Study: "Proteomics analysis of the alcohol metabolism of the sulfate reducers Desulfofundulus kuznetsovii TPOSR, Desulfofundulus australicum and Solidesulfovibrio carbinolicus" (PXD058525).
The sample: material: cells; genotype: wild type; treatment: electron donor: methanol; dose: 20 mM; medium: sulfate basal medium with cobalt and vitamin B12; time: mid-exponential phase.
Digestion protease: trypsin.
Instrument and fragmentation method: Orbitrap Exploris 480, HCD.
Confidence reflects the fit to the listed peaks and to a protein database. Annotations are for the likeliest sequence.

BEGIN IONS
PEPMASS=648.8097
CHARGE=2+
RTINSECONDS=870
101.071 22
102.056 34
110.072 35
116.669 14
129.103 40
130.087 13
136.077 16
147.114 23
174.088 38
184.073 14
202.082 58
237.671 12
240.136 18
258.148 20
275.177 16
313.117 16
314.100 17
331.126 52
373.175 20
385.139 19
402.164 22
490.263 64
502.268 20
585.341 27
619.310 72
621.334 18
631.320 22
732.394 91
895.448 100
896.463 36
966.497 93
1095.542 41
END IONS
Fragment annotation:
y_1	147.114
y_2	275.177
y_4	490.263
y_5	619.310
y_6	732.394
y_7	895.448
y_8	966.497
y_9	1095.542
b_2	202.082
b_3	331.126
b_4	402.164
y_1-H2O	129.103
y_1-NH3	130.087
y_2-NH3	258.148
b_2-H2O	184.073
b_3-H2O	313.117
b_3-NH3	314.100
b_4-NH3	385.139
a_2	174.088
Q immonium	101.071
E immonium	102.056
Y immonium	136.077
Proposed sequence: NSEAYLESQQK, confident, 99%
Modifications: none | Monoisotopic mass: 1295.5994 Da | Mass error: +4.2 ppm | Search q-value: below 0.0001 | Neutral mass: 1295.605 Da | Order not shown by the fragments: N1-S2, S8-Q9